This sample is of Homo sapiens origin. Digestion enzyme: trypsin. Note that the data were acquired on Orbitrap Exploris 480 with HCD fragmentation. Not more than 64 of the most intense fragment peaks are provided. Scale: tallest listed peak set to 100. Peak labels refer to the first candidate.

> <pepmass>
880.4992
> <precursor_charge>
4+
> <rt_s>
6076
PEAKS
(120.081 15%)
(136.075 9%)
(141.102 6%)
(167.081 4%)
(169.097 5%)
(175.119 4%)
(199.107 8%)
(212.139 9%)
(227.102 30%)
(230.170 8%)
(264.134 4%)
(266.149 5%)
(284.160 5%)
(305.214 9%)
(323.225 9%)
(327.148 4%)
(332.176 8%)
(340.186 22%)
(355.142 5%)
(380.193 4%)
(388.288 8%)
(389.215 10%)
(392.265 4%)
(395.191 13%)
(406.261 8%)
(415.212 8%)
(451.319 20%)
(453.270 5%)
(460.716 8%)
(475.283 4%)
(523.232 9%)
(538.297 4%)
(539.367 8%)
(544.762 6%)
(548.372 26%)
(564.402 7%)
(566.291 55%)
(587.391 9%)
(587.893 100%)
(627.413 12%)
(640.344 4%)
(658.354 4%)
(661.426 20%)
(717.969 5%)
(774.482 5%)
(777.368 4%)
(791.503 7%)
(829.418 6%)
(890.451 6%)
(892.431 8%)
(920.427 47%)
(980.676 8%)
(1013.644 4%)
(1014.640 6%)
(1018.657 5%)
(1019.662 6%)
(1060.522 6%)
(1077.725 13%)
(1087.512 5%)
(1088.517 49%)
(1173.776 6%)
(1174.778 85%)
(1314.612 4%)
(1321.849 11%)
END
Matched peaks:
y(1) +K(tmtpro): 451.319
y(2) +P: 548.372
y(3) +K(tmtpro): 980.676
y(4) +P: 1077.725
y(4)^2: 539.367
y(5) +P: 1174.778
y(5)^2: 587.893
y(5)^3: 392.265
y(6) +F: 1321.849
y(6)^2: 661.426
y(7)^2 +L: 717.969
y(8)^2 +F: 791.503
b(1) +(tmtpro)-T: 406.261
b(2) +C(cam): 566.291
b(5) +PPC(cam): 920.427
b(7) +PA: 1088.517
b(9) +PE: 1314.612
a(2): 538.297
a(5): 892.431
a(7): 1060.522
int. PA-28: 141.102
int. PA: 169.097
int. PE-28: 199.107
int. PE: 227.102
int. PAP: 266.149
int. PSV: 284.160
int. PEL: 340.186
int. C(cam)PP: 355.142
int. PAPE: 395.191
int. PELL: 453.270
int. PPC(cam)PA: 523.232
int. PPK(tmtpro): 627.413
int. FPPK(tmtpro): 774.482
imm F: 120.081
cleaved tag: 305.214
Candidates: {"(tmtpro)-TC(cam)PPC(cam)PAPELLGGPSVFLFPPK(tmtpro)PK(tmtpro)": "99%"}
Modifications: a TMTpro tag on the N-terminus, carbamidomethylation on C2, carbamidomethylation on C5, a TMTpro tag on K22 and a TMTpro tag on K24 | Molecular formula: C146[13C]21H263N31[15N]6O40S2 | Calculated monoisotopic mass: 3517.9651 Da | Precursor error: +0.7 ppm | Intensity explained: 78% | Bond coverage: 13 of 23 | Measured neutral mass: 3517.968 Da | Termini: one end was not made by the enzyme